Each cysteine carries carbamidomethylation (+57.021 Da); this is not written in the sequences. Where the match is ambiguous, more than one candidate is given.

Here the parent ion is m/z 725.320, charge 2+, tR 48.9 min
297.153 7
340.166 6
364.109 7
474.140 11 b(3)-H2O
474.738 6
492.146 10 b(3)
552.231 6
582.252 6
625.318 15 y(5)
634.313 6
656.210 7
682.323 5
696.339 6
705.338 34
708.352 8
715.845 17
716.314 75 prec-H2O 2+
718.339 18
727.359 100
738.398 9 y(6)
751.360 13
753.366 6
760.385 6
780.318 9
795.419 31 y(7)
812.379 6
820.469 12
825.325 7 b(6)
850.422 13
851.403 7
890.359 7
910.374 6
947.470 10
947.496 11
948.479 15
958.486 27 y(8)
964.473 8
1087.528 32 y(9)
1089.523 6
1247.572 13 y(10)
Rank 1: W[Oxidation]CEYGLTFTEK - 90%
Modified residues: oxidation on W1; Monoisotopic mass: 1448.6282 Da; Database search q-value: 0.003; Protein match: Non-selective voltage-gated ion channel VDAC2 (VDAC2, P45880); Residues: 75-85; Taxon: Homo sapiens; Neutral mass: 1448.625 Da; Residues whose order the peaks leave open: T7-K11

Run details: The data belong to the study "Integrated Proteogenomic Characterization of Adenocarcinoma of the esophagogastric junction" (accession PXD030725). The origin of the sample is Homo sapiens. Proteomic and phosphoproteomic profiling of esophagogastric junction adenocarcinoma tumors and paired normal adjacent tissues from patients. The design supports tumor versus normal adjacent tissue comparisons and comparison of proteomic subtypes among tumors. The sample: material: esophagogastric junction tissue. Enzyme used for proteolysis: trypsin. The measurements were made on autoflex.